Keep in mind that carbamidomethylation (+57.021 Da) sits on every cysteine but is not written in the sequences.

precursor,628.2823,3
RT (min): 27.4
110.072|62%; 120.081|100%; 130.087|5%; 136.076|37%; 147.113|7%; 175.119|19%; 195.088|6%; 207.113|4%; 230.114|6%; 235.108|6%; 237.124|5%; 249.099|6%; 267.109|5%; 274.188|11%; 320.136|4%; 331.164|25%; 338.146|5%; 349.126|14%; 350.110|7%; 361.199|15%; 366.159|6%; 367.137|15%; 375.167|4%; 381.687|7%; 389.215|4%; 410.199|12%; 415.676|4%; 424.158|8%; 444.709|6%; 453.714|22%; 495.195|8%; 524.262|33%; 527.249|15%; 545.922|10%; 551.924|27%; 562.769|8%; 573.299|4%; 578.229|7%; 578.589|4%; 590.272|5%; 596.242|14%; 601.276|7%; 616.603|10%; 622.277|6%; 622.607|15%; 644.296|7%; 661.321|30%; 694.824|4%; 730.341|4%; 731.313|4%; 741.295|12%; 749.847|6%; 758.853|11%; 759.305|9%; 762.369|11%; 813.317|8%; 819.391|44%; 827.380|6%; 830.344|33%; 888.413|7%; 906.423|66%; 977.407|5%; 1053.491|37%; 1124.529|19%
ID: DNHGATYAFSGTHYWR (99%)
Modified residues: none | Chemical formula: C85H111N25O25 | Monoisotopic mass: 1881.8183 Da | Precursor mass error: +3.6 ppm | Intensity explained: 89% | Protein's organism: Homo sapiens | Measured neutral mass: 1881.825 Da
Fragment assignments:
mz,ion
120.081,imm. F
906.423,y7+
110.072,imm. H
819.391,y6+
1053.491,y8+
136.076,imm. Y
524.262,y3+
830.344,b8+
661.321,y4+
551.924,y14+++
331.164,y4++
453.714,y7++
175.119,y1+
1124.529,y9+
622.607,prec-NH3+++
367.137,b3+
361.199,y2+
527.249,y8++
349.126,b3-H2O+
596.242,b6+
410.199,y6++
741.295,b7-H2O+
758.853,y13++
762.369,y5+
759.305,b7+
562.769,y9++
495.195,b5+
424.158,b4+
813.317,b8-NH3+
644.296,y10++
578.229,b6-H2O+
888.413,y7-H2O+
350.110,b3-NH3+
381.687,y5++
444.709,y7-H2O++
195.088,HG internal
827.380,y14++
622.277,prec-H2O+++
230.114,GAT internal
235.108,YA internal
749.847,y13-H2O++
977.407,b9+
694.824,y11++
730.341,y12++
415.676,b8++
207.113,YA-CO internal
731.313,a7+

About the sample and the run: Taxonomy: Homo sapiens. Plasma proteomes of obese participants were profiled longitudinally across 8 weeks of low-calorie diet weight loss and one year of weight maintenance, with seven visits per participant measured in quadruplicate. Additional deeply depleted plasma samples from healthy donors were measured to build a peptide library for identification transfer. Conditions of this sample: material: blood plasma. Fragmentation was done with HCD.